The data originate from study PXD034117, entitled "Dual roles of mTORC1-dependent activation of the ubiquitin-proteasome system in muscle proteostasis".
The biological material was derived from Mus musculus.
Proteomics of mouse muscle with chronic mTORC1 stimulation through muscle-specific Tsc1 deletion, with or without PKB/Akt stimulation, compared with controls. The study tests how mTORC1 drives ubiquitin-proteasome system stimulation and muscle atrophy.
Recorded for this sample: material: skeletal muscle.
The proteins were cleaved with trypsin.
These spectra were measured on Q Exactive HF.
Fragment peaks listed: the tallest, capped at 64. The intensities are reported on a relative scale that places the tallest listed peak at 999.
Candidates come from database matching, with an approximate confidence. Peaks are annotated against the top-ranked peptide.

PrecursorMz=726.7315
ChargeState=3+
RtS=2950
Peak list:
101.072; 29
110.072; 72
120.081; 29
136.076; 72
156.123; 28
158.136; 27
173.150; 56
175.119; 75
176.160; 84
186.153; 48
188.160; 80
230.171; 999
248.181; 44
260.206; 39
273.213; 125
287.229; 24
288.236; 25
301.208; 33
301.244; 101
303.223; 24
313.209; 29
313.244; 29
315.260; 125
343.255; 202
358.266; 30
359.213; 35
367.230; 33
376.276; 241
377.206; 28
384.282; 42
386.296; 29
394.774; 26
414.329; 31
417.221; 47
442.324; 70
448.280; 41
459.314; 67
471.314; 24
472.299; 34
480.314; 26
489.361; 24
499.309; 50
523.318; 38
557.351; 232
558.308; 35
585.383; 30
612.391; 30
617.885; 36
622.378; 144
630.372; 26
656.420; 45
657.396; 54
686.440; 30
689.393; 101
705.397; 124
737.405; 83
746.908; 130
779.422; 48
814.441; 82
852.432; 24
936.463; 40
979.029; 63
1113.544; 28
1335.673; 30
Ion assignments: 376.28 = y_1 +K(tmt), 343.26 = b_1 +(tmt)-L, 442.32 = b_2 +V, 557.35 = b_3 +D, 689.39 = b_8^2, 746.91 = b_9^2 +D, 358.27 = y_1-H2O, 459.31 = y_2-CH4SO, 622.38 = y_3-CH4SO, 737.41 = y_4-CH4SO, 852.43 = y_5-CH4SO, 1113.54 = y_7-CH4SO, 315.26 = a_1, 414.33 = a_2, 705.40 = precursor-CH4SO^3, 120.08 = F immonium, 136.08 = Y immonium, 230.17 = whole tag
Proposed sequence: (tmt)-LVDSK(tmt)NFDDYM(ox)K(tmt) - 99%
PTMs: a TMT 6/10/11-plex tag on the N-terminus, a TMT 6/10/11-plex tag on K5, oxidation on M11 and a TMT 6/10/11-plex tag on K12
Chemical formula: C89[13C]12H159N18[15N]3O29S
Error: +3.7 ppm
Cleavages seen: 6 of 11
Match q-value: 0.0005
Order not fixed by the main ion series: S4-D8, Y10-M11